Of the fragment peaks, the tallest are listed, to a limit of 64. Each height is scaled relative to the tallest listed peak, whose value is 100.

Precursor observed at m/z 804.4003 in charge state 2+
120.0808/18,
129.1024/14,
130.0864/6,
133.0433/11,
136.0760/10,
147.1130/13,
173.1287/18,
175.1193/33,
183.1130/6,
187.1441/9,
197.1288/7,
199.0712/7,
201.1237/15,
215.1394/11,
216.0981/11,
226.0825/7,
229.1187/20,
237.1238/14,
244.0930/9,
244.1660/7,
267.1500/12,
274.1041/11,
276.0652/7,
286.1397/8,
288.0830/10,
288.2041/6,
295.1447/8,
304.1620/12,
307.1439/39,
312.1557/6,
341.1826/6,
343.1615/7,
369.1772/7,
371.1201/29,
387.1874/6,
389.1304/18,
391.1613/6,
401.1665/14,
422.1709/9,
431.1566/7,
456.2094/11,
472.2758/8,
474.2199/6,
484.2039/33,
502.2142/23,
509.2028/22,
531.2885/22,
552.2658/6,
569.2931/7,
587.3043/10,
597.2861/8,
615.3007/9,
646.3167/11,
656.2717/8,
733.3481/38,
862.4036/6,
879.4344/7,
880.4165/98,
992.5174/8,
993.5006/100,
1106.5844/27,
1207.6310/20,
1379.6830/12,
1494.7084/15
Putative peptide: IDGDTIIFSN[Deamidated]VQER - 0.98
Precursor error: +1.4 ppm
Intensity explained: 64%
Source protein: Neuronal cell adhesion molecule (NRCAM, Q92823)
Location: 412-425
Observed mass: 1606.786 Da
Order not shown by the fragments: V11-Q12
Annotated peaks: imm. F (120.08) | y1 (175.12) | internal TI-CO (187.14) | internal TI-H2O (197.13) | a2 (201.12) | internal TI (215.14) | b2 (229.12) | internal GDT (274.10) | b3 (286.14) | internal DGD (288.08) | y2 (304.16) | internal N[Deamidated]VQ (343.16) | internal GDTI (387.19) | internal DGDT (389.13) | b4 (401.17) | a5 (474.22) | b5-H2O (484.20) | b5 (502.21) | y4 (531.29) | a6 (587.30) | b6-H2O (597.29) | b6 (615.30) | y5 (646.32) | y6 (733.35) | y7-H2O (862.40) | y7 (880.42) | y8 (993.50) | y9 (1106.58) | y10 (1207.63) | y12 (1379.68) | y13 (1494.71)

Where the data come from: The sample comes from Homo sapiens. Conditions of this sample: clinical group: histologically normal; time: fetal; material: brain; extract: basic reversed-phase peptide fractionation; method: basic reversed-phase fractionation, LTQ Orbitrap Elite; fraction: 05. The digest was prepared with trypsin. Which fragmentation method? HCD.